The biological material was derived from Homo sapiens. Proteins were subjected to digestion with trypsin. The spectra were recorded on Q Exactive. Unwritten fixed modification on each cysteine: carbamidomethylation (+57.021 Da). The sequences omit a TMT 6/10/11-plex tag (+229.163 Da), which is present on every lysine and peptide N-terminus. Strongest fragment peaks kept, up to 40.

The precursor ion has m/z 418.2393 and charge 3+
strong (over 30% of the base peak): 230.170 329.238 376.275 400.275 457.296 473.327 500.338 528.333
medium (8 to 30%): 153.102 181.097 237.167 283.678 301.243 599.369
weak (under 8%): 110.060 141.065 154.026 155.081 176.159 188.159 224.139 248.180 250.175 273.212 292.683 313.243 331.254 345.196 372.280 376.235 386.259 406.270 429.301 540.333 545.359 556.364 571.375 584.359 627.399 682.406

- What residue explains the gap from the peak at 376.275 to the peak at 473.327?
  The difference is 97.052, which corresponds to proline (P), residue mass 97.053.

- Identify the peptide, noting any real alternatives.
  VAGAAT[Phospho]PK
Conf.: 0.99

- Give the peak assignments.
  230.170: intact tag
237.167: y2(2+)
301.243: a1
329.238: b1
372.280: a2
376.275: y1
400.275: b2
429.301: a3
457.296: b3
473.327: y2
500.338: a4
528.333: b4
556.364: y3-98
571.375: a5
599.369: b5
627.399: y4-98
682.406: b6-98

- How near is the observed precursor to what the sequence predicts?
  Referenced to the computed m/z of 418.2404, the error is -2.6 ppm.

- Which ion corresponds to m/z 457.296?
  The peak at m/z 457.296 is assigned to b3, which represents the first 3 residues (VAG), charge 1+.

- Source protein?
  Histone H1.3 (H1-3, P16402), residues 142 to 149.

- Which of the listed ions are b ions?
  b1, b2, b3, b4 and b5.